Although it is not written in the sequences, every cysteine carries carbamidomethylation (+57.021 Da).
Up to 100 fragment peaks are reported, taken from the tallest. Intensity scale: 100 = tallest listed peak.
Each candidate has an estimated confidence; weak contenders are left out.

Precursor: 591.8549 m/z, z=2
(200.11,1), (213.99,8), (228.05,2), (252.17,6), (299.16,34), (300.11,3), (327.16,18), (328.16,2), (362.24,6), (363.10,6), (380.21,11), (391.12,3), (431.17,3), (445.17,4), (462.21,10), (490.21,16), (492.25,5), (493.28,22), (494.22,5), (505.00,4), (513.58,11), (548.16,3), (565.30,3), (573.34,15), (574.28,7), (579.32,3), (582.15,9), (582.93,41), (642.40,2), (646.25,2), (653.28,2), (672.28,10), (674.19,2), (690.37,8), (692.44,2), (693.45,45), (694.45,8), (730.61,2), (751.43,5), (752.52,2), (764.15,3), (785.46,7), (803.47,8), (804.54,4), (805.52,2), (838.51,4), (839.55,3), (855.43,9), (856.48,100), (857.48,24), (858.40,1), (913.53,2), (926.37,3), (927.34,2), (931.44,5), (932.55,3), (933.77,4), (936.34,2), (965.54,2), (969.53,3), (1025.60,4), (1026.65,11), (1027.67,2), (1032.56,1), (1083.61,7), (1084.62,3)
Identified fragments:
252.17,y2
380.21,y3
493.28,y4
693.45,y6
856.48,y7
969.53,y8
1026.65,y9
1083.61,y10
213.99,b3
327.16,b4
490.21,b5
690.37,b7
803.47,b8
931.44,b9
1032.56,b10
362.24,y3-H2O
363.10,y3-NH3
838.51,y7-H2O
573.34,b6-H2O
672.28,b7-H2O
785.46,b8-H2O
913.53,b9-H2O
299.16,a4
462.21,a5
582.93,prec-H2O++
494.22,y4 iso1
694.45,y6 iso1
804.54,b8 iso1
857.48,y7 iso1
932.55,b9 iso1
1027.67,y9 iso1
1084.62,y10 iso1
Likeliest peptide: VGGIYTVLQTK[Label:2H(4)]
P(correct): 90%
Other candidates: VGGIYTVIQTK[Label:2H(4)] (5%)
I/L variants: identical fragment masses.
PTMs: a SILAC label on K11
Explained intensity: 80%
Precursor neutral mass: 1181.695 Da
Order taken from the database: T6-V7

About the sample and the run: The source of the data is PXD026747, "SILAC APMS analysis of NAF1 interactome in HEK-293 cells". Taxonomy: Homo sapiens. The sample: strain: Flp-In T-REx 293; material: cells; time: 3 h induction. Peptides were produced with trypsin as the protease. MS/MS acquired on LTQ Orbitrap Elite. Fragment m/z values are accurate only to about 0.5.